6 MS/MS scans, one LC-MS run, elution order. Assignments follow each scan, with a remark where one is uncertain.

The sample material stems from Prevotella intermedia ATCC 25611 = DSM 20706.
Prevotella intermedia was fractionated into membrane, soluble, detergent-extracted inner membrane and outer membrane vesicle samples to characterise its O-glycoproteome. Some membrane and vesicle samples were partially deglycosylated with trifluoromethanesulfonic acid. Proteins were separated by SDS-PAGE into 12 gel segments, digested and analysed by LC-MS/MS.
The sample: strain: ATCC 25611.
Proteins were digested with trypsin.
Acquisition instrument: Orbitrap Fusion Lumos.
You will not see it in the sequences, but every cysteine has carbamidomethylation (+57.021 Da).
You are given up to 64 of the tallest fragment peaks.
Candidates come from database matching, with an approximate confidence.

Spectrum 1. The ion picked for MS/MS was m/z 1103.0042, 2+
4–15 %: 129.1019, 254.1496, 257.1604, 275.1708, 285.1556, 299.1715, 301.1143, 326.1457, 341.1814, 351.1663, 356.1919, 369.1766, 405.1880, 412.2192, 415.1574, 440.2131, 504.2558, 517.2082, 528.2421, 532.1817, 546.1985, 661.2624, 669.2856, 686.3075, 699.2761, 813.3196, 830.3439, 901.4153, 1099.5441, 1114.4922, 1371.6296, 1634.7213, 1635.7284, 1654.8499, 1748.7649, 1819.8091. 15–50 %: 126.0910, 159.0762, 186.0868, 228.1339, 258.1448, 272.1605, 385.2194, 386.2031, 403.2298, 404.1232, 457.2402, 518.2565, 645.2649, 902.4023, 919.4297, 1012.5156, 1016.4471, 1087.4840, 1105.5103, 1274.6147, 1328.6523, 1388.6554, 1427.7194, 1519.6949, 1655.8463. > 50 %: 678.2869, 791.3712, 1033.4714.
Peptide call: SALNANDMNK(ac)ANQLCDQQK
ID confidence: very likely
Molecular formula: C87H145N29O34S2 | Theoretical neutral mass: 2203.9950 Da
Matched peaks:
275.1708,y2
403.2298,y3
518.2565,y4
678.2869,y5
791.3712,y6
919.4297,y7
1033.4714,y8
1274.6147,y10
1388.6554,y11
1519.6949,y12
1634.7213,y13
1748.7649,y14
1819.8091,y15
159.0762,b2
272.1605,b3
386.2031,b4
457.2402,b5
686.3075,b7
129.1019,y1-18
257.1604,y2-18
258.1448,y2-17
385.2194,y3-18
661.2624,y5-17
901.4153,y7-18
902.4023,y7-17
1016.4471,y8-17
1087.4840,y9-17
1371.6296,y11-17
254.1496,b3-18
369.1766,b4-17
440.2131,b5-17
669.2856,b7-17
186.0868,int. NA
228.1339,int. LN
285.1556,int. NK(ac)
299.1715,int. ALN
301.1143,int. AND
356.1919,int. NK(ac)A
404.1232,int. CDQ
415.1574,int. NAND
517.2082,int. QLCD
532.1817,int. CDQQ
126.0910,imm. K(ac)-17
1635.7284,y13 isotope

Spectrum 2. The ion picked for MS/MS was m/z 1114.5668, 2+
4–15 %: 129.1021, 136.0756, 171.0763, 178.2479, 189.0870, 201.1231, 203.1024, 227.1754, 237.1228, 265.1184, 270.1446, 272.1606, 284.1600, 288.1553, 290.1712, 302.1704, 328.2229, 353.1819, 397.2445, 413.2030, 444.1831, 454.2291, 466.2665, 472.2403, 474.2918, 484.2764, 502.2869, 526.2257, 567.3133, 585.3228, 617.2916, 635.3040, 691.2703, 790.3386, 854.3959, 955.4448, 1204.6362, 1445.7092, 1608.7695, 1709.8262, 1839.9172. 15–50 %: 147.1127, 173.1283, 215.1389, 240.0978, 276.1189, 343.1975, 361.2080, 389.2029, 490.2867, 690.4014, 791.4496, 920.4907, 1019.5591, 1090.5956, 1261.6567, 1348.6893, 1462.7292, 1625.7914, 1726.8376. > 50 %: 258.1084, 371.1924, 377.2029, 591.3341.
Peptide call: TSSIITYNSGNAVETVTISE(me)K
ID confidence: very likely
Molecular formula: C95H158N24O37 | Theoretical neutral mass: 2227.1220 Da
Matched peaks:
147.1127,y1
290.1712,y2
377.2029,y3
490.2867,y4
591.3341,y5
690.4014,y6
791.4496,y7
920.4907,y8
1019.5591,y9
1090.5956,y10
1204.6362,y11
1261.6567,y12
1348.6893,y13
1462.7292,y14
1625.7914,y15
1726.8376,y16
1839.9172,y17
189.0870,b2
276.1189,b3
389.2029,b4
502.2869,b5
129.1021,y1-18
272.1606,y2-18
1445.7092,y14-17
1608.7695,y15-17
1709.8262,y16-17
171.0763,b2-18
258.1084,b3-18
371.1924,b4-18
484.2764,b5-18
585.3228,b6-18
361.2080,a4
474.2918,a5
173.1283,int. SI-28
201.1231,int. SI
215.1389,int. IT
227.1754,int. II
237.1228,int. TY-28
265.1184,int. TY
270.1446,int. SSI-18
284.1600,int. TVT-18
288.1553,int. SSI
302.1704,int. TVT
328.2229,int. IIT
136.0756,imm. Y

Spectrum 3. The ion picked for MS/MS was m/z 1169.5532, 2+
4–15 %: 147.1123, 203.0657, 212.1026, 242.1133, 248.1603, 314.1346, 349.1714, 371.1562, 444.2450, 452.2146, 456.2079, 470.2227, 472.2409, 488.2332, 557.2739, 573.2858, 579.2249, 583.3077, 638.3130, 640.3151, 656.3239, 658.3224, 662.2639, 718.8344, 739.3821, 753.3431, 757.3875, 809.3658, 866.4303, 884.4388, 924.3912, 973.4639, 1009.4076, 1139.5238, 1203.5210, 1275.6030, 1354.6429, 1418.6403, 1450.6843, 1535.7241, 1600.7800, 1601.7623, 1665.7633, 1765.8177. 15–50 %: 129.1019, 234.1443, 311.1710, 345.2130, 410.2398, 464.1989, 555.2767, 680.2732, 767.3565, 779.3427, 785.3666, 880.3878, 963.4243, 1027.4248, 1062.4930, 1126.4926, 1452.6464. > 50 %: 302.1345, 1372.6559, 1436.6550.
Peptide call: unidentified

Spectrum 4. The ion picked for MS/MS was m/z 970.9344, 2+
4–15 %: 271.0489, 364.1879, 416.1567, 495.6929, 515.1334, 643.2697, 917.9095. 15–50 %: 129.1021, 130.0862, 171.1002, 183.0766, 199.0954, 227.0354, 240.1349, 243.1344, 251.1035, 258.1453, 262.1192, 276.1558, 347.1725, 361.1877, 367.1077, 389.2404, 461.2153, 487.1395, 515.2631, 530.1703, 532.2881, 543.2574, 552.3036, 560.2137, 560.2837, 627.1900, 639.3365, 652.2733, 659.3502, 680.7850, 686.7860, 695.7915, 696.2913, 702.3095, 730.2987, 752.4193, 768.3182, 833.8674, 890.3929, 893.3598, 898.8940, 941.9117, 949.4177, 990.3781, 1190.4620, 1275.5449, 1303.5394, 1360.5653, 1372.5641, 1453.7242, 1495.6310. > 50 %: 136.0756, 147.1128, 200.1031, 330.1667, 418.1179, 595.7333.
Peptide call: AQFNVVYNEAISYLEK with an iron(III) ion in place of three protons (+52.911 Da); the site is not settled
ID confidence: very likely
Matched peaks:
147.1128,y1
276.1558,y2
389.2404,y3
552.3036,y4
639.3365,y5
752.4193,y6
200.1031,b2
347.1725,b3
461.2153,b4
560.2837,b5
659.3502,b6
129.1021,y1-18
130.0862,y1-17
258.1453,y2-18
183.0766,b2-17
543.2574,b5-17
532.2881,a5
361.1877,int. FNV
364.1879,int. ISY
136.0756,imm. Y

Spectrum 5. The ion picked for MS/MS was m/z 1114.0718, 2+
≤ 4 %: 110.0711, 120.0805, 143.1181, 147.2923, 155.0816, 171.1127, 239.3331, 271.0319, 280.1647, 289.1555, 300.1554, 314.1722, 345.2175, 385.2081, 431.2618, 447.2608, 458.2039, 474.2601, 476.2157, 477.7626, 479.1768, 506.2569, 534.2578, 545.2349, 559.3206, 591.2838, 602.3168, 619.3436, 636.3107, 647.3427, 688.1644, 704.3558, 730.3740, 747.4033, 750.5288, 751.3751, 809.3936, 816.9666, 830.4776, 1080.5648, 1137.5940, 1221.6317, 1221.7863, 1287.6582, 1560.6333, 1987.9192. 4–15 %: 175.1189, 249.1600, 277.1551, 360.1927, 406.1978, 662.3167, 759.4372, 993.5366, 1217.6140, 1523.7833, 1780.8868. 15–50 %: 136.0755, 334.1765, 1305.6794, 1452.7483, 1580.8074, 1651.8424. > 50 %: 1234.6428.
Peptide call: GIYLEAGAFAPGSYASLQE(me)IR
ID confidence: very likely
Molecular formula: C102H155N25O31 | Theoretical neutral mass: 2226.1321 Da
Matched peaks:
175.1189,y1
431.2618,y3
559.3206,y4
759.4372,y6
830.4776,y7
993.5366,y8
1080.5648,y9
1137.5940,y10
1234.6428,y11
1305.6794,y12
1452.7483,y13
1523.7833,y14
1580.8074,y15
1651.8424,y16
1780.8868,y17
171.1127,b2
334.1765,b3
447.2608,b4
647.3427,b6
704.3558,b7
1217.6140,y11-17
1287.6582,y12-18
143.1181,a2
619.3436,a6
155.0816,int. PG
249.1600,int. IY-28
277.1551,int. IY
314.1722,int. LEA
385.2081,int. LQE(me)
406.1978,int. YLE
476.2157,int. PGSYA
120.0805,imm. F
136.0755,imm. Y

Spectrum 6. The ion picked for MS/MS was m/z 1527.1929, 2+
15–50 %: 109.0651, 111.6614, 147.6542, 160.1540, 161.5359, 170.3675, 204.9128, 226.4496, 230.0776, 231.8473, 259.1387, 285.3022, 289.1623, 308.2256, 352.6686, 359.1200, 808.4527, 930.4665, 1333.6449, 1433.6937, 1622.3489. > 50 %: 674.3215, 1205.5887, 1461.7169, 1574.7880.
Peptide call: DNEVNDMMATMNLIQQGFAE(me)INAAENR
ID confidence: toss-up
Matched peaks:
289.1623,y2
674.3215,y6
930.4665,y8
1205.5887,y11
1333.6449,y12
1461.7169,y13
1574.7880,y14
230.0776,b2
359.1200,b3